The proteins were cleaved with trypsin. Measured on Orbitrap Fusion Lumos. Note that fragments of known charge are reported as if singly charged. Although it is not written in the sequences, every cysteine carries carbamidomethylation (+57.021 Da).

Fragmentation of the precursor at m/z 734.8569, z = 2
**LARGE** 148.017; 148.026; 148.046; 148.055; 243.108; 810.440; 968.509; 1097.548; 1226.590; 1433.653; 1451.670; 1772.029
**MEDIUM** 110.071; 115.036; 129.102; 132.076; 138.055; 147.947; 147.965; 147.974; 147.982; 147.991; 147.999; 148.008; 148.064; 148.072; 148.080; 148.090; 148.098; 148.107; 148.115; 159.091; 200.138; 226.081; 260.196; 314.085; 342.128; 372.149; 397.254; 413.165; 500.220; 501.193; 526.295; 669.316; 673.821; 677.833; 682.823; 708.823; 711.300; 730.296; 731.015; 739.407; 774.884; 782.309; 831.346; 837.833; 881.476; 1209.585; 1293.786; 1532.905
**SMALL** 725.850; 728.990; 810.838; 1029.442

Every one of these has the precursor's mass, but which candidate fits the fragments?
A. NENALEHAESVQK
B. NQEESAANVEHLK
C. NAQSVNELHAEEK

The answer is B.

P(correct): 99%
Interpreted peaks:
- 1226.590: y11
- 1097.548: y10
- 968.509: y9
- 243.108: b2
- 810.440: y7
- 226.081: b2-NH3
- 372.149: b3
- 881.476: y8
- 526.295: y4
- 739.407: y6
- 129.102: y1-H2O
- 110.071: immonium H
- 730.296: b7
- 397.254: y3
- 501.193: b4
- 669.316: y12-NH3(2+)
- 260.196: y2
- 677.833: y12(2+)
- 725.850: precursor-H2O(2+)